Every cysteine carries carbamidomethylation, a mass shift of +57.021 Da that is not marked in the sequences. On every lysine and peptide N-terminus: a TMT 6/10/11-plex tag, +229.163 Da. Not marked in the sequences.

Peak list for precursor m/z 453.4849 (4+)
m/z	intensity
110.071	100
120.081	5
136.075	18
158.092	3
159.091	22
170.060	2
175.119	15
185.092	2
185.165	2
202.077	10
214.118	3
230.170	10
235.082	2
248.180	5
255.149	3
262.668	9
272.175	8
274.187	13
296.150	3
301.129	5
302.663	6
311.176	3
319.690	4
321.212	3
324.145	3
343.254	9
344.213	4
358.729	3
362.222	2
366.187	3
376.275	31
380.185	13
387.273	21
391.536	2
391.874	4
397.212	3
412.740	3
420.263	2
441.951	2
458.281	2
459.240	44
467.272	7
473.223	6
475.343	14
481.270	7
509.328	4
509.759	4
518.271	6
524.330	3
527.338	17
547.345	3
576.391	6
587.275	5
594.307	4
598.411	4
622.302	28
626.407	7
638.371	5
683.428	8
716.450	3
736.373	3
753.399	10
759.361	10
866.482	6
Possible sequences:
1. GGN[+0.9840]YHWIDNHLVR (very strong, 99%)
Modified residues: deamidation on N3; Monoisotopic mass: 1809.9114 Da; Mass error: -0.5 ppm; Bond coverage: 11 of 12; Observed mass: 1809.910 Da
Explained peaks: imm(H) = 110.071, imm(Y) = 136.075, y(1)-NH3 = 158.092, imm(W) = 159.091, y(1) = 175.119, whole tag = 230.170, y(4)^2 = 262.668, y(2) = 274.187, int HW-CO = 296.150, int YH = 301.129, y(5)-NH3^2 = 311.176, y(5)^2 = 319.690, int HW = 324.145, b(2) = 344.213, b(5)^2 = 380.185, y(3) = 387.273, y(9)^3 = 397.212, b(3) = 459.240, b(6)^2 = 473.223, y(8)-NH3^2 = 518.271, y(4) = 524.330, b(8)^2 = 587.275, a(4) = 594.307, b(4) = 622.302, y(5) = 638.371, y(6)-NH3 = 736.373, y(6) = 753.399, b(5) = 759.361, y(7) = 866.482

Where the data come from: The sample material stems from Chryseobacterium sp. P567. Recorded for this sample: strain: WX1; material: cells; time: 24 h; medium: doxycycline degradation medium. Protease: trypsin. Which instrument and fragmentation? Orbitrap Exploris 480 and HCD.